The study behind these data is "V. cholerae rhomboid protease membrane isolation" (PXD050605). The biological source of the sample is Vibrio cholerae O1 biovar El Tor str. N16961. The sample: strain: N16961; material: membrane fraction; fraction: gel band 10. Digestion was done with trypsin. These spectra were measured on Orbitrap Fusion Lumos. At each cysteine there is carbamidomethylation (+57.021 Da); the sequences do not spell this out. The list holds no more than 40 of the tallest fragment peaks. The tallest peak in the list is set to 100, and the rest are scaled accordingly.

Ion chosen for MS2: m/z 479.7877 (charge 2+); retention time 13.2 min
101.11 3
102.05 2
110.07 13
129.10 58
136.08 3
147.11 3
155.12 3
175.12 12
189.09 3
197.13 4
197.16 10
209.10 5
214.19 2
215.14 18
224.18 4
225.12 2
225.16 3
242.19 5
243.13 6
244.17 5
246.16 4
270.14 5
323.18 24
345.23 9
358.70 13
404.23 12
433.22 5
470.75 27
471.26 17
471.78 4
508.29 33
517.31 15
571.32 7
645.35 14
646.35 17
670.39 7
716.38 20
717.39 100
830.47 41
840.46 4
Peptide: KIAELGATR [very strong]
Molecular formula: C41H75N13O13
Monoisotopic mass: 957.5607 Da
Precursor error: +0.1 ppm
Intensity explained: 40%
Protein: Large ribosomal subunit protein uL18 (rplR, Q9KP00)
Protein positions: 17-25
Neutral mass: 957.561 Da
Order not fixed by the main ion series: G6-T8
Fragment ions:
mz,ion
101.11,a1+
102.05,imm E
175.12,y1+
214.19,a2+
224.18,b2-H2O+
225.16,b2-NH3+
242.19,b2+
404.23,y4+
517.31,y5+
646.35,y6+
717.39,y7+
830.47,y8+
Probably co-isolated: ELAHYVAR, charge 2, m/z 479.76; its peaks: b2+ 243.13, y2+ 246.16, y3+ 345.23, y4+ 508.29, y5+ 645.35, y6+ 716.38